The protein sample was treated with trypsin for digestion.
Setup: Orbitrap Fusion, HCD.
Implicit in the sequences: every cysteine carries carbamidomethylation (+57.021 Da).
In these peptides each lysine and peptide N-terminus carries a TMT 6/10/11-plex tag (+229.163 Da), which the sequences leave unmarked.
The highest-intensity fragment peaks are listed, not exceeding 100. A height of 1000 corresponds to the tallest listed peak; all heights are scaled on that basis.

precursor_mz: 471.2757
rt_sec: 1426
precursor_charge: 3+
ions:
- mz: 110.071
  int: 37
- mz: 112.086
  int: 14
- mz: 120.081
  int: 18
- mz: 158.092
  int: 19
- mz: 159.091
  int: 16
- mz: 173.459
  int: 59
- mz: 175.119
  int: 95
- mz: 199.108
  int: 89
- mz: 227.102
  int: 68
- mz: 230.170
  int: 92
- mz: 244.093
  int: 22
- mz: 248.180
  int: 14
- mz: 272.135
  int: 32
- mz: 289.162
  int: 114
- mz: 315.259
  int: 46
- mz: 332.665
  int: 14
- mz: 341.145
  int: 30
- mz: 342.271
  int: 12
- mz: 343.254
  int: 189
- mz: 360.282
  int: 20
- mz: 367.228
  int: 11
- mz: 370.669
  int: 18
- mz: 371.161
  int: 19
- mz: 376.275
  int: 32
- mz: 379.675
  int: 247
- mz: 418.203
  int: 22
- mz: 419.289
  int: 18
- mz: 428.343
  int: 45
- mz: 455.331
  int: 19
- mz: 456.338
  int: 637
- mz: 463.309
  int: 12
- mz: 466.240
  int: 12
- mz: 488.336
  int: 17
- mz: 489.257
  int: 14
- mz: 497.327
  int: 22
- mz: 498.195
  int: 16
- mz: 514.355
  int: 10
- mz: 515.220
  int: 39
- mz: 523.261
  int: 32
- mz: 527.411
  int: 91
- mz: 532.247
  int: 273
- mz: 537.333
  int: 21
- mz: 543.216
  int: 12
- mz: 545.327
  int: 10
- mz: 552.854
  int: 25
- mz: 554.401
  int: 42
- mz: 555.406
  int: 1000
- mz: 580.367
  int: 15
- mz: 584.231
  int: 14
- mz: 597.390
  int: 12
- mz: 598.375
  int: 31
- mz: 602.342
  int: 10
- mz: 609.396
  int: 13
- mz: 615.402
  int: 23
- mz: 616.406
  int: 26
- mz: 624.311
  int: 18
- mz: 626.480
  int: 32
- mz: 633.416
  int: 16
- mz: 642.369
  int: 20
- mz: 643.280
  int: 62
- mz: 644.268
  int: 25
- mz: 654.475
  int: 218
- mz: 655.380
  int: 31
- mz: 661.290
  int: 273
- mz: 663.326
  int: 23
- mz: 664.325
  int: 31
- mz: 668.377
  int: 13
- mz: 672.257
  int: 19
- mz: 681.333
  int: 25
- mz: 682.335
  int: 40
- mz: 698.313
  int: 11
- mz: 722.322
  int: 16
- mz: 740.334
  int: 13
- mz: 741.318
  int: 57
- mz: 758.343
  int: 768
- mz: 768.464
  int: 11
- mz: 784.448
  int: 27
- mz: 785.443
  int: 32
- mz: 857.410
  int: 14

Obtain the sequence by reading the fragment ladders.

For precursor m/z 471.2757 and charge 3+: neutral mass 1410.805 Da.

Series: y; read from: C-terminus; start: water plus a proton (19.018):
y1 175.119: +156.101 = R
y2 289.162: +114.043 = N
y3 418.203: +129.041 = E
y4 532.247: +114.044 = N
y5 661.290: +129.043 = E
y6 758.343: +97.053 = P
y7 857.410: +99.067 = V
Delta (MH+ - last y): 554.40 = residues not identified by this step

Series: b; read from: N-terminus; start: a proton (1.007):
b1 343.254: +342.247 = L/I with the terminal +229.16
b2 456.338: +113.084 = L/I
b3 555.406: +99.068 = V
b4 654.475: +99.069 = V

LLVVPENENR, calculated mass 1410.803 Da, is the peptide that was matched. Telling L from I takes more than these masses.

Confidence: confident
Marked peaks: imm(R-NH3) (112.086), y1-NH3 (158.092), y1 (175.119), int PE-CO (199.108), int PE (227.102), whole tag (230.170), int EN (244.093), y2-NH3 (272.135), y2 (289.162), a1 (315.259), int PEN (341.145), b1 (343.254), y6-H2O++ (370.669), y6-NH3++ (371.161), y6++ (379.675), y3 (418.203), a2 (428.343), b2 (456.338), y4-NH3 (515.220), a3 (527.411), y4 (532.247), b3 (555.406), int PENEN (584.231), a4 (626.480), y5-H2O (643.280), y5-NH3 (644.268), b4 (654.475), y5 (661.290), y6-H2O (740.334), y6-NH3 (741.318), y6 (758.343), y7 (857.410)